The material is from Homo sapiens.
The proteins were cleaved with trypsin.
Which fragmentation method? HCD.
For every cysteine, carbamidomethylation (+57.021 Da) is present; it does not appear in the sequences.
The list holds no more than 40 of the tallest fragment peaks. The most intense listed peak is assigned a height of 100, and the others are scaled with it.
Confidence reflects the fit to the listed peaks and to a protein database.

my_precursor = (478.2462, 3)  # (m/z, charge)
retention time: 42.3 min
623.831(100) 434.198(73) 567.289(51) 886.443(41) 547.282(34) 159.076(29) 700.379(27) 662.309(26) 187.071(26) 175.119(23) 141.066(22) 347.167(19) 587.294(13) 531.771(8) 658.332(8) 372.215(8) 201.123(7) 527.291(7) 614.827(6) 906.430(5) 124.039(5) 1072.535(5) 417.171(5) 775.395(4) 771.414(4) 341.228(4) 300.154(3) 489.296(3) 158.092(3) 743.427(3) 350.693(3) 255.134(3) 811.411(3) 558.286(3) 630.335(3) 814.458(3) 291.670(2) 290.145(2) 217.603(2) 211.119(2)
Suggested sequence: (+42.01)-LSQRMLDISGDR
Conf.: 0.99
Mods: acetylation on the N-terminus; Calculated monoisotopic mass: 1431.7140 Da; Precursor mass error: +1.9 ppm; Matched intensity: 46%; Taxon: Homo sapiens; Neutral mass: 1431.717 Da
Fragment ions: 158.092 [y1-17] | 175.119 [y1] | 201.123 [int IS] | 217.603 [y4^2] | 290.145 [y2] | 347.167 [y3] | 417.171 [y4-17] | 434.198 [y4] | 527.291 [b4] | 531.771 [y9^2] | 547.282 [y5] | 630.335 [a5] | 658.332 [b5] | 662.309 [y6] | 771.414 [b6] | 775.395 [y7] | 886.443 [b7] | 906.430 [y8]